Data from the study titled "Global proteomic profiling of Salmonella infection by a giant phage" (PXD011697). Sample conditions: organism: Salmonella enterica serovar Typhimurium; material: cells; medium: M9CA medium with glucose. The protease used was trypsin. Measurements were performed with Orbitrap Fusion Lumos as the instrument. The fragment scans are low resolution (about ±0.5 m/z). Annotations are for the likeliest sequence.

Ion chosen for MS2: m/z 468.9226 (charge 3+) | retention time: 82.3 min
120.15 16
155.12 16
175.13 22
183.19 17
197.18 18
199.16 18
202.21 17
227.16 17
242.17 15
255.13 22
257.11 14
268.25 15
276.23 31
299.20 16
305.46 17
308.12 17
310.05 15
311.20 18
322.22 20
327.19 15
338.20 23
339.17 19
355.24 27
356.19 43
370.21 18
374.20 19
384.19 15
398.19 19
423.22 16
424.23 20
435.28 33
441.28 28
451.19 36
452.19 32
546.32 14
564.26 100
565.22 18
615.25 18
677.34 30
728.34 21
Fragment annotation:
| m/z | ion |
|---|---|
| 175.13 | y1 |
| 322.22 | y2 |
| 435.28 | y3 |
| 564.26 | y4 |
| 677.34 | y5 |
| 242.17 | b2 |
| 615.25 | b5 |
| 308.12 | b5(2+) |
| 728.34 | b6 |
| 546.32 | y4-H2O |
| 451.19 | b4-NH3 |
| 299.20 | b5-H2O(2+) |
| 311.20 | a3 |
| 120.15 | immonium F |
| 565.22 | y4 13C |
Assignment: (+26)-SKPEM(ox)LIELFR - 80% / other - 20%